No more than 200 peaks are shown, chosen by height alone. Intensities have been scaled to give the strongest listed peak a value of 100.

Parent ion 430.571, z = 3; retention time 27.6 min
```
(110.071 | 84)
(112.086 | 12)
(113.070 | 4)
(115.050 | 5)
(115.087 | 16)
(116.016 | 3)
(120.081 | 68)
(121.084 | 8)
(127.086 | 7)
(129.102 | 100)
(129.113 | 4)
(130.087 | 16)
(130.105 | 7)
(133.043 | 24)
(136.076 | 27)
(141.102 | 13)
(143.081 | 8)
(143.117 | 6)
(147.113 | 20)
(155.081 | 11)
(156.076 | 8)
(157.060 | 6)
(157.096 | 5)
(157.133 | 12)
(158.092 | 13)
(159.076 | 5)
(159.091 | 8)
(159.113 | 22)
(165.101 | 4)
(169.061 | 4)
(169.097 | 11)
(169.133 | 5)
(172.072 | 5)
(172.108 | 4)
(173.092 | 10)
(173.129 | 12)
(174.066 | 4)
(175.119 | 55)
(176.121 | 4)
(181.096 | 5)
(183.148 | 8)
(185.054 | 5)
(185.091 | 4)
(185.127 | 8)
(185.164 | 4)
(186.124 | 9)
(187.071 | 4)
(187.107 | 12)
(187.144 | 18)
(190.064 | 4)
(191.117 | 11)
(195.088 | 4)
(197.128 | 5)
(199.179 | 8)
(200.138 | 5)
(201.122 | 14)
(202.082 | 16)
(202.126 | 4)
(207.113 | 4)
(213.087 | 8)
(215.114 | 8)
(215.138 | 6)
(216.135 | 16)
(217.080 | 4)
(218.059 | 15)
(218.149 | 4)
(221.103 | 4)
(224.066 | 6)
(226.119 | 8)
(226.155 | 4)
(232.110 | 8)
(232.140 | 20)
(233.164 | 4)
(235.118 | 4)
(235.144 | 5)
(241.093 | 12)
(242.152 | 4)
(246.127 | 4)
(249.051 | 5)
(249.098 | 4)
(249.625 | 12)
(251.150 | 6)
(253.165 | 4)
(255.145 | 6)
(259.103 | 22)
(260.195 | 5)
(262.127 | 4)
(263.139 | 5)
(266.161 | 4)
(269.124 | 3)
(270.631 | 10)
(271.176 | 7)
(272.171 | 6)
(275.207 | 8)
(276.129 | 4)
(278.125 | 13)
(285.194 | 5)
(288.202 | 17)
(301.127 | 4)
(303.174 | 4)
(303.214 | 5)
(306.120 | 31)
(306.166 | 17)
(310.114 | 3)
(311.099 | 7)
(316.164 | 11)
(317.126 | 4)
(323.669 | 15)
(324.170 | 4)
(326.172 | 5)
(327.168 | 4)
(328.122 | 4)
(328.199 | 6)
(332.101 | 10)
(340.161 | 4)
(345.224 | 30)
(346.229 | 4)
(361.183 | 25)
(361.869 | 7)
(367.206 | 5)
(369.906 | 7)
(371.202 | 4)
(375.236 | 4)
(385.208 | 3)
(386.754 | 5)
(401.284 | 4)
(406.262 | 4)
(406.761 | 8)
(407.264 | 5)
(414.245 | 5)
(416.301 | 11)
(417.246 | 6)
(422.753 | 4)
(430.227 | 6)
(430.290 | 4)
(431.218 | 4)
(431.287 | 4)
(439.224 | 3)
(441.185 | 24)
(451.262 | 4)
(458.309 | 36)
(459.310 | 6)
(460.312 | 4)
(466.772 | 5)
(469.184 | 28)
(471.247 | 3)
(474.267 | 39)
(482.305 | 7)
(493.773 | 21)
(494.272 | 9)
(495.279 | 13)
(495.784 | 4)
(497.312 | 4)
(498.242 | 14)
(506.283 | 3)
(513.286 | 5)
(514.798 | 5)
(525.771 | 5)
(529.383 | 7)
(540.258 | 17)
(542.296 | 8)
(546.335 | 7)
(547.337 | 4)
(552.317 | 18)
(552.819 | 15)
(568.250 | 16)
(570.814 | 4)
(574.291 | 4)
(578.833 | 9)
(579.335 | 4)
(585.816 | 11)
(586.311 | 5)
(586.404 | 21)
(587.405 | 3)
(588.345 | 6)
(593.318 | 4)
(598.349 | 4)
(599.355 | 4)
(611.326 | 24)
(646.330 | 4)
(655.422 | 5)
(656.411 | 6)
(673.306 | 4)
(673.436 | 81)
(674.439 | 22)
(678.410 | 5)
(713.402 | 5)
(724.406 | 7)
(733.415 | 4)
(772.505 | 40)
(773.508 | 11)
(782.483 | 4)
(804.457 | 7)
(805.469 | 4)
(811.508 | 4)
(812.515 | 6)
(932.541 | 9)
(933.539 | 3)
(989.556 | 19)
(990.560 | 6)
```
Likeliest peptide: VSNGC(+57.02)VSKILGR - 0.99
Mods: carbamidomethylation on C5 | Formula: C53H96N18O17S | Calculated mass: 1288.6922 Da | Explained intensity: 28% | Bond coverage: 10 of 11 | Order taken from the database: V1-S2
Ions assigned: y1+ 175.119, y2+ 232.140, y3+ 345.224, y4+ 458.309, y5+ 586.404, y6+ 673.436, y7+ 772.505, y7++ 386.754, y8+ 932.541, y8++ 466.772, y9+ 989.556, y9++ 495.279, b2+ 187.107, y1-NH3+ 158.092, y2-NH3+ 215.114, y3-NH3+ 328.199, y5-NH3++ 285.194, y6-H2O+ 655.422, y6-NH3+ 656.411, b2-H2O+ 169.097, b4-H2O+ 340.161, a2+ 159.113, SNG-H2O internal 241.093, SNG internal 259.103, GC(+57.02)V internal 317.126, NGC(+57.02) internal 332.101, R-NH3 immonium 112.086, R immonium 129.113, C(cam) immonium 133.043, y1+ M+1 176.121, y3+ M+1 346.229, y4+ M+1 459.310, y9++ M+1 495.784, y5+ M+1 587.405, y6+ M+1 674.439, y7+ M+1 773.508, y8+ M+1 933.539, y9+ M+1 990.560

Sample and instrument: Conditions of this sample: run type: standard. Fragmentation = HCD. No biological sample was used; the peptides were synthesised.